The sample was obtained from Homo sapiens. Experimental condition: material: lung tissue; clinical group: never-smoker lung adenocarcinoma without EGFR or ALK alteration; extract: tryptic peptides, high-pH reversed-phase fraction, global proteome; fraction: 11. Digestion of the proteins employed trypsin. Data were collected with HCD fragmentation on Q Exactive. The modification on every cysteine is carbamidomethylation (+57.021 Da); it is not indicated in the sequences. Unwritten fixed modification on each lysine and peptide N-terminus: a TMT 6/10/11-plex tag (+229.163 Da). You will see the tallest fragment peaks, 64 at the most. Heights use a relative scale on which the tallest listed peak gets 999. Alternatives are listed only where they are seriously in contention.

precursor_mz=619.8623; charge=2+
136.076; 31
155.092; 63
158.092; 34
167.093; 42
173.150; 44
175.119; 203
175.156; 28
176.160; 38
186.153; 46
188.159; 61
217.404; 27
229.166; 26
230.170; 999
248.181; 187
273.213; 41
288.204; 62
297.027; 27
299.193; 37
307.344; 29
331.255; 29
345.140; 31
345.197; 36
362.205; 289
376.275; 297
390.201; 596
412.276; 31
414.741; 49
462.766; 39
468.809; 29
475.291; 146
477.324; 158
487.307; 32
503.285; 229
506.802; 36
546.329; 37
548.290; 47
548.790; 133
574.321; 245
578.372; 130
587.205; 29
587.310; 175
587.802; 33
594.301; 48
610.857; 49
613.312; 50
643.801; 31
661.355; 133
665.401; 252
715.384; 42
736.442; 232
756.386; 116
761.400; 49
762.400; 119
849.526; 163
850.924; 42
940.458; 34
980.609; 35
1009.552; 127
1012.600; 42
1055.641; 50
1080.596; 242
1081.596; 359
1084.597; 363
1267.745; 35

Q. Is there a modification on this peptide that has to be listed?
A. No, nothing to report.

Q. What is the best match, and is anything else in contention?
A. {"CLASTTK": 0.99}

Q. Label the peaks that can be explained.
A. intact tag = 230.170 | b1 = 390.201 | y1 = 376.275 | a1 = 362.205 | y4 = 665.401 | b3 = 574.321 | y5 = 736.442 | b2 = 503.285 | y6 = 849.526 | y2 = 477.324 | a2 = 475.291 | b4 = 661.355 | y3 = 578.372 | b5 = 762.400 | prec-H2O++ = 610.857 | a3 = 546.329

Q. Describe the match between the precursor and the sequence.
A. Expected m/z 619.8626; deviation -0.4 ppm.

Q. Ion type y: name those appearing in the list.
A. y1, y2, y3, y4, y5 and y6.

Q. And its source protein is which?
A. Small subunit processome component 20 homolog (UTP20, O75691), residues 1794 to 1800.

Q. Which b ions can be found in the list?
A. b1, b2, b3, b4 and b5.